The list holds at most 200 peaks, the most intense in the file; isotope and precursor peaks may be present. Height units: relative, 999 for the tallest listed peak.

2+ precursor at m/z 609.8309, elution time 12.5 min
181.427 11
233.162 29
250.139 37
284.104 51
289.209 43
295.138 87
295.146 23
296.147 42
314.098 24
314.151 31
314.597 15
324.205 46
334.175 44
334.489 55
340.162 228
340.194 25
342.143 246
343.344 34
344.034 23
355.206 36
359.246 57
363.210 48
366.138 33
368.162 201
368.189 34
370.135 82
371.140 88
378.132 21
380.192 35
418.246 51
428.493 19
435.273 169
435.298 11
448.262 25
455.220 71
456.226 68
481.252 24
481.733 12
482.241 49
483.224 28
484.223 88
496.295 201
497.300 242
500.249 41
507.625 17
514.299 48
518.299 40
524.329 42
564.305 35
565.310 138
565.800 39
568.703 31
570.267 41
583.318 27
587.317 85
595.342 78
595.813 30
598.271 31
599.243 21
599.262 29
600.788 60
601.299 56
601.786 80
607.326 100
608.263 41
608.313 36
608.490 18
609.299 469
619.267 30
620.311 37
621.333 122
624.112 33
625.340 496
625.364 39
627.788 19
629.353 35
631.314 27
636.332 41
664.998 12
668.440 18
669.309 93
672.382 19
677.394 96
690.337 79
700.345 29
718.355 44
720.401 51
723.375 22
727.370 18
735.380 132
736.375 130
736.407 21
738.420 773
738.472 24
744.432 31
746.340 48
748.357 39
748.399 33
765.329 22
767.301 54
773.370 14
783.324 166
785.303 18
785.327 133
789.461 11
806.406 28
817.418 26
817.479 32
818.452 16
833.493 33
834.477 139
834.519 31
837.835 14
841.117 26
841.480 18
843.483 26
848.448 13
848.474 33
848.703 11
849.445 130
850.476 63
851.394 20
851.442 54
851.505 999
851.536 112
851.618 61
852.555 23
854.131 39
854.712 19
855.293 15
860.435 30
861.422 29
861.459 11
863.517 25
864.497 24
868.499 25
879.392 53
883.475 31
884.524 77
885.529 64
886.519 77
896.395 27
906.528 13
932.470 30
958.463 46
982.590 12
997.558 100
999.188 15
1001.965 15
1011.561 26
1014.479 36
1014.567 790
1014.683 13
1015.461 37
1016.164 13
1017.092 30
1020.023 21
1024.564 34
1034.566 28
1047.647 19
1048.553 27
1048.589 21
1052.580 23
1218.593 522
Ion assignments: 359.246 is y(3), 496.295 is y(4), 625.340 is y(5), 738.420 is y(6), 851.505 is y(7), 1014.567 is y(8), 368.162 is b(2), 481.252 is b(3), 723.375 is b(5), 860.435 is b(6), 607.326 is y(5)-H2O, 720.401 is y(6)-H2O, 833.493 is y(7)-H2O, 834.477 is y(7)-NH3, 997.558 is y(8)-NH3, 340.162 is a(2), 380.192 is LEH internal
Likeliest peptide: [Carbamidomethyl]-FYLLEHAIR
Estimated probability: 70%
Neutral mass: 1217.647 Da

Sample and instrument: Sampled organism(s): Mus musculus. Sample details: material: sperm; genotype: wild type; extract: urea lysate, trypsin digest. The digestion used trypsin. Acquired on timsTOF Pro.